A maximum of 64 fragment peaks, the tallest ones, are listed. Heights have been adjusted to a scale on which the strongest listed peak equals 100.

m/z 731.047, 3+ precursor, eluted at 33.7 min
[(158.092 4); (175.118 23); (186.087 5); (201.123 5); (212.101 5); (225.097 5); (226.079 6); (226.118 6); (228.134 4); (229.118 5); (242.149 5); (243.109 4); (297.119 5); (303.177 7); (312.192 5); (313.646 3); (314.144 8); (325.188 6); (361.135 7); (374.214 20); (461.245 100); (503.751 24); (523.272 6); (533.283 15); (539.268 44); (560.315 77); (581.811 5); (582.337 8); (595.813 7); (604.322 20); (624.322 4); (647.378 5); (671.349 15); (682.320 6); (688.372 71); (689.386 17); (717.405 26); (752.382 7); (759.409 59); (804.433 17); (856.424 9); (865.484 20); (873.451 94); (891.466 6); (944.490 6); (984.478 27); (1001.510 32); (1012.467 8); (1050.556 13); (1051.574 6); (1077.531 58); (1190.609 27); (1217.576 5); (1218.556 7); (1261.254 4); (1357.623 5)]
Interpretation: APQVHALSSADLQNAQVSAQR
Estimated confidence: confident
Modified residues: none | Monoisotopic mass: 2190.1141 Da | Explained intensity: 83% | Bond coverage: 15 of 20 | Observed mass: 2190.119 Da
Fragment annotation:
[(158.092 4) (y1-NH3+); (175.118 23) (y1+); (186.087 5) (int NA); (201.123 5) (int LS); (212.101 5) (?); (225.097 5) (?); (226.079 6) (?); (226.118 6) (int PQ); (228.134 4) (int QV); (229.118 5) (int DL); (242.149 5) (int LQ); (243.109 4) (int QN); (297.119 5) (?); (303.177 7) (y2+); (312.192 5) (?); (313.646 3) (?); (314.144 8) (int QNA); (325.188 6) (int PQV); (361.135 7) (int SSAD); (374.214 20) (y3+); (461.245 100) (y4+); (503.751 24) (?); (523.272 6) (?); (533.283 15) (b5+); (539.268 44) (b11++); (560.315 77) (y5+); (581.811 5) (?); (582.337 8) (?); (595.813 7) (b12++); (604.322 20) (b6+); (624.322 4) (?); (647.378 5) (?); (671.349 15) (y6-NH3+); (682.320 6) (?); (688.372 71) (y6+); (689.386 17) (?); (717.405 26) (b7+); (752.382 7) (b15++); (759.409 59) (y7+); (804.433 17) (b8+); (856.424 9) (y8-NH3+); (865.484 20) (?); (873.451 94) (y8+); (891.466 6) (b9+); (944.490 6) (b10-H2O+); (984.478 27) (y9-NH3+); (1001.510 32) (y9+); (1012.467 8) (?); (1050.556 13) (?); (1051.574 6) (?); (1077.531 58) (b11+); (1190.609 27) (b12+); (1217.576 5) (?); (1218.556 7) (?); (1261.254 4) (?); (1357.623 5) (?)]

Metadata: Sample source (organism): Toxoplasma gondii GT1. Peptides were generated by digestion with trypsin. The instrument used was Q Exactive Plus.